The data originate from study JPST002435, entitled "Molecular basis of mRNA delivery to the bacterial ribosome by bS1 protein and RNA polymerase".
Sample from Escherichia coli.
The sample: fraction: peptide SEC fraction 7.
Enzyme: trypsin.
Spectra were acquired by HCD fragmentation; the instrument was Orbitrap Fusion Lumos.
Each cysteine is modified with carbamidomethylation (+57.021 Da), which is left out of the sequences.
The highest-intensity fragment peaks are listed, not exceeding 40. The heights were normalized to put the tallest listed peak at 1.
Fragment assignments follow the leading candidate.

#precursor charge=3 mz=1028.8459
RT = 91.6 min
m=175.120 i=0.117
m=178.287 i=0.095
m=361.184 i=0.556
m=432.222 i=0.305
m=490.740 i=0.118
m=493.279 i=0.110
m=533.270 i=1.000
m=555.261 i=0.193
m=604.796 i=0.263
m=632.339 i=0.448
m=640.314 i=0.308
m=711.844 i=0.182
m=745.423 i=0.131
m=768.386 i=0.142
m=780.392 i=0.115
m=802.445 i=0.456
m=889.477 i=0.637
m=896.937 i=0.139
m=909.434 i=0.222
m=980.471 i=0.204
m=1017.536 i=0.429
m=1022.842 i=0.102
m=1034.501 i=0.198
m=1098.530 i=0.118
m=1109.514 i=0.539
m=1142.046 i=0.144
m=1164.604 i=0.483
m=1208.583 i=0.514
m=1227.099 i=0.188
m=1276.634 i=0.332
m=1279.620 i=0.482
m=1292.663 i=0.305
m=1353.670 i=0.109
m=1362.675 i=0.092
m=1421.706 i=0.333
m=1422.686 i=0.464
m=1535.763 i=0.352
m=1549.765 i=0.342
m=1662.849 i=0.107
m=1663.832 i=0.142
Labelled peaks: 175.120 -> y_1 +R, 361.184 -> y_3 +GE, 432.222 -> y_4 +A, 533.270 -> y_5 +T, 632.339 -> y_6 +V, 745.423 -> y_7 +L, 802.445 -> y_8 +G, 889.477 -> y_9 +S, 1017.536 -> y_10 +Q, 1164.604 -> y_11 +F, 1292.663 -> y_12 +Q, 1421.706 -> y_13 +E, 1549.765 -> y_14 +Q, 1662.849 -> y_15 +I, 493.279 -> b_4, 780.392 -> b_7 +SEA, 909.434 -> b_8 +E, 980.471 -> b_9 +A, 490.740 -> b_9 2+, 1109.514 -> b_10 +E, 555.261 -> b_10 2+, 1208.583 -> b_11 +V, 604.796 -> b_11 2+, 1279.620 -> b_12 +A, 640.314 -> b_12 2+, 1422.686 -> b_13 +E[+14.0157], 711.844 -> b_13 2+, 1535.763 -> b_14 +I, 768.386 -> b_14 2+, 1663.832 -> b_15 +Q, 896.937 -> b_16 2+ +E, 1034.501 -> b_18 2+ +QF, 1098.530 -> b_19 2+ +Q, 1142.046 -> b_20 2+ +S, 1227.099 -> b_22 2+ +GL, 1276.634 -> b_23 2+ +V, 1362.675 -> b_25 2+ +TA, 1353.670 -> b_25-H2O 2+, 1022.842 -> parent-H2O 3+
Putative peptide: HEIISEAEAEVAE[+14.0157]IQEQFQSGLVTAGER
ID confidence: 90%
Modified residues: methylation on E13
Calculated mass: 3083.5047 Da
Matched intensity: 99%
Taxon: Escherichia coli
Precursor neutral mass: 3083.516 Da
Residues the ladder does not order: H1-I4, S5-A7, G26-E27